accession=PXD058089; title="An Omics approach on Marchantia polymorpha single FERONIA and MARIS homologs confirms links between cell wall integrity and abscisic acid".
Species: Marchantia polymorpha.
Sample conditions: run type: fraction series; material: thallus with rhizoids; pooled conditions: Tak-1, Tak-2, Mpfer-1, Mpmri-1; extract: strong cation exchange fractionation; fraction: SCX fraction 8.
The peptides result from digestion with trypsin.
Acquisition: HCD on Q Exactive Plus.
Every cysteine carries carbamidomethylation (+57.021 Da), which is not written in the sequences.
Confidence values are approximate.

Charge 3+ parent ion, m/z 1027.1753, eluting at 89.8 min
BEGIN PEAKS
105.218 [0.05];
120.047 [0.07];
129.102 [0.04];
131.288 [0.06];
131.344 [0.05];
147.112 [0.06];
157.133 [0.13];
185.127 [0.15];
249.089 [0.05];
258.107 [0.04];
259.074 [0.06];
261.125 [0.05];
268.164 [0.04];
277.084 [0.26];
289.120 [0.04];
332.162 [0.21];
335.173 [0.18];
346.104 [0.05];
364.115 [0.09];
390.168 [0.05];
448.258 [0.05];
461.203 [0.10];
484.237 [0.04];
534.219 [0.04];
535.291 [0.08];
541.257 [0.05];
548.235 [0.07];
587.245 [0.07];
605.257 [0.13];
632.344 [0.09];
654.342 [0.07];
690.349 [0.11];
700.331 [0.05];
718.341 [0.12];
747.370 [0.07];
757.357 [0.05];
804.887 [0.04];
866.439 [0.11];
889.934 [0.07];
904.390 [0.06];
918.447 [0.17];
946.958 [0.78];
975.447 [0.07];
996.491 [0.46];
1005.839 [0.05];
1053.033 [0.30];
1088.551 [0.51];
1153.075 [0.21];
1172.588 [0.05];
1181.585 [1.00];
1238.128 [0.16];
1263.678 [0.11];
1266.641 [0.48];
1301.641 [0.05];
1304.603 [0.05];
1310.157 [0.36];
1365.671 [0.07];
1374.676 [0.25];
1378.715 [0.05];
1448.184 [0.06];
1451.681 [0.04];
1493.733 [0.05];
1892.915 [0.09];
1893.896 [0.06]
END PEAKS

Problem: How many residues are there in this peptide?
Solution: 30 residues in total.

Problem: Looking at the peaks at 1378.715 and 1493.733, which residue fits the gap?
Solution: The gap equals 115.018 and corresponds to aspartate (D), which has a residue mass of 115.027.

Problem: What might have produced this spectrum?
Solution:
  ALM[+15.9949]ESGLGEALVGGGLDDDLRQPSFSIGMK | firm

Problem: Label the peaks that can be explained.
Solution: 129.102 -> y_1-H2O+, 147.112 -> y_1+, 157.133 -> a_2+, 185.127 -> b_2+, 249.089 -> internal M[+15.9949]E-CO, 258.107 -> internal GEA, 259.074 -> internal M[+15.9949]E-H2O, 261.125 -> y_2-NH3+, 268.164 -> b_3-CH4SO+, 277.084 -> internal M[+15.9949]E, 332.162 -> b_3+, 335.173 -> y_3+, 346.104 -> internal M[+15.9949]ES-H2O, 364.115 -> internal M[+15.9949]ES, 390.168 -> internal LM[+15.9949]E, 448.258 -> y_4+, 461.203 -> b_4+, 484.237 -> b_5-CH4SO+, 535.291 -> y_5+, 541.257 -> b_6-CH4SO+, 548.235 -> b_5+, 587.245 -> b_6-H2O+, 605.257 -> b_6+, 632.344 -> y_11++, 654.342 -> b_7-CH4SO+, 690.349 -> a_7+, 700.331 -> b_7-H2O+, 718.341 -> b_7+, 747.370 -> y_13++, 757.357 -> b_8-H2O+, 804.887 -> y_14++, 866.439 -> y_8+, 889.934 -> y_16++, 918.447 -> y_17++, 946.958 -> y_18++, 975.447 -> b_10+, 996.491 -> y_19++, 1005.839 -> precursor-CH4SO+++, 1053.033 -> y_20++, 1088.551 -> y_21++, 1153.075 -> y_22++, 1172.588 -> y_23-H2O++, 1181.585 -> y_23++, 1238.128 -> y_24++, 1263.678 -> y_11+, 1266.641 -> y_25++, 1301.641 -> b_14+, 1310.157 -> y_26++, 1365.671 -> y_27-H2O++, 1374.676 -> y_27++, 1378.715 -> y_12+, 1448.184 -> y_28++, 1493.733 -> y_13+, 1892.915 -> y_18+

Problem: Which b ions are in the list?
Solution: b2, b3, b4, b5, b6, b7, b10 and b14.

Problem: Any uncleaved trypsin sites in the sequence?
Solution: 1, C-terminal to R21.

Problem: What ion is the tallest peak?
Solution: m/z 1181.585, ion y_23++, the last 23 residues (GEALVGGGLDDDLRQPSFSIGMK), charge 2+.

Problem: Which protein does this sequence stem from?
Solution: Peptidase M16C associated domain-containing protein (Mp_4g12970, A0AAF6B9C8), residues 429 to 458; the same sequence is also encoded elsewhere (other genes: 1).